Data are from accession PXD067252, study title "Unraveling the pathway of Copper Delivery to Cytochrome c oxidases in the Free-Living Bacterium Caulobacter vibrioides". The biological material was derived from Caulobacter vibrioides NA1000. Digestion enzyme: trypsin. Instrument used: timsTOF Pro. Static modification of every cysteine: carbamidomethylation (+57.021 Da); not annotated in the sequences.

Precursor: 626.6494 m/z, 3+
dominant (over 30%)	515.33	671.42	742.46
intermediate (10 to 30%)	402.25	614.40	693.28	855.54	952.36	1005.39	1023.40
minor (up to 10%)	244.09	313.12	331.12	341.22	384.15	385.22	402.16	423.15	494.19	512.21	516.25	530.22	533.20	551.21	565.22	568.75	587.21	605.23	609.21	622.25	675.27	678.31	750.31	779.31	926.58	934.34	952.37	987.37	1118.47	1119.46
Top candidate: DGASAQYGSDAIAGVINLR [almost certain]
Mods: none
Chemical formula: C79H128N24O29
Calculated monoisotopic mass: 1876.9279 Da
Explained intensity: 87%
Bond coverage: 13 of 18
Residues whose order the peaks leave open: D1-A3, S9-D10, N17-R19
Annotation: 244.09 [b3] | 313.12 [b4-H2O] | 331.12 [b4] | 384.15 [b5-H2O] | 385.22 [y3-NH3] | 402.16 [b5] | 402.25 [y3] | 423.15 [int(YGSD)] | 512.21 [b6-H2O] | 515.33 [y4] | 530.22 [b6] | 614.40 [y5] | 671.42 [y6] | 675.27 [b7-H2O] | 693.28 [b7] | 742.46 [y7] | 750.31 [b8] | 855.54 [y8] | 926.58 [y9] | 934.34 [b10-H2O] | 952.36 [b10] | 1005.39 [b11-H2O] | 1023.40 [b11] | 1118.47 [b12-H2O] | 1119.46 [b12-NH3]